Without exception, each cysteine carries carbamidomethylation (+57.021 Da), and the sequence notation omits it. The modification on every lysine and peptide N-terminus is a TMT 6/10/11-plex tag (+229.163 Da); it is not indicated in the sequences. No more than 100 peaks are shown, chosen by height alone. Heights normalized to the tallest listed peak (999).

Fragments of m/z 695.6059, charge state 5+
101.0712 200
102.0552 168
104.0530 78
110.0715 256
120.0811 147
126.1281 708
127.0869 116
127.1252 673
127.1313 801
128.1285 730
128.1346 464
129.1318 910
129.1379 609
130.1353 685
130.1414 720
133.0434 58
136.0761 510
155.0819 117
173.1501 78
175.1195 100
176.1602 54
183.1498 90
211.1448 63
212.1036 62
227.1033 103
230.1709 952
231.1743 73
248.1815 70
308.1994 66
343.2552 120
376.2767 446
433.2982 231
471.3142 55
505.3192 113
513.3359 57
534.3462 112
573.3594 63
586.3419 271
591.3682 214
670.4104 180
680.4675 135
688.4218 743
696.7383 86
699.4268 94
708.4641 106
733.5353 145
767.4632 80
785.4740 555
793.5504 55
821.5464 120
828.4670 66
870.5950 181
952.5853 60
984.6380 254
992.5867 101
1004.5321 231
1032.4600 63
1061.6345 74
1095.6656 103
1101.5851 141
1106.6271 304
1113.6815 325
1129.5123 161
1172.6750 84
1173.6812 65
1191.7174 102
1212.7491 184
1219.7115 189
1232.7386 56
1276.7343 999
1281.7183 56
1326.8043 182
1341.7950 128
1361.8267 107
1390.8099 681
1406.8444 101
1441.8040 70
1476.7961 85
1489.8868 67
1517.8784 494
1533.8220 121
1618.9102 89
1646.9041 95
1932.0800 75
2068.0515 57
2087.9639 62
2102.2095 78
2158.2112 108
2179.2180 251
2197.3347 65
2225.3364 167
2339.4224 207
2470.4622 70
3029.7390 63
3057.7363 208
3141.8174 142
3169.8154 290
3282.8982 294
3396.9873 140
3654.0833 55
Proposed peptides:
* EKFENLGIQPPKGVLMYGPPGTGK, secure, 99%
PTMs: only the fixed ones | Calculated monoisotopic mass: 3472.9928 Da | Precursor mass error: +0.1 ppm | Explained intensity: 63% | Bonds covered: 12 of 23 | Neutral mass: 3472.993 Da | Residues whose order the peaks leave open: E1-E4, I8-Q9, P10-V14, L15-G18
Marked peaks: b7 (1276.7343), intact tag (230.1709), reporter ion (129.1318), reporter ion (127.1313), y5 (688.4218), reporter ion (128.1285), reporter ion (130.1414), reporter ion (126.1281), reporter ion (130.1353), reporter ion (127.1252), reporter ion (129.1379), y6 (785.4740), immonium Y (136.0761), b9 (1517.8784), reporter ion (128.1346), y1 (376.2767), b5 (1106.6271), y2 (433.2982), y4 (591.3682), immonium Q (101.0712), b6 (1219.7115), y5-H2O (670.4104), immonium E (102.0552), b14 (2225.3364), immonium F (120.0811), int PPKGVL (821.5464), y3 (534.3462), int PPKGV (708.4641), a6 (1191.7174), b4 (992.5867), y6-H2O (767.4632), immonium M (104.0530), intact tag M+1 (231.1743), a9 (1489.8868), a14 (2197.3347), y4-H2O (573.3594)

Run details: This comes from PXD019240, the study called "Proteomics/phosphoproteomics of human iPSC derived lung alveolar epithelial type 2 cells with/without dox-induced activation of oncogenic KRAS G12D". Biological source: Homo sapiens. Sample details: strain: iPSC line with NKX2-1 GFP and SFTPC tdTomato reporters; material: iPSC-derived alveolar epithelial type 2 cells; genotype: doxycycline-inducible KRAS G12D in AAVS1; extract: whole proteome; tmt mix: doxycycline vs vehicle. Digestion of the proteins employed trypsin. Analysis was carried out on Q Exactive HF-X. These are deconvoluted peaks, so an ion of higher charge, the precursor included, can appear at its 1+ m/z.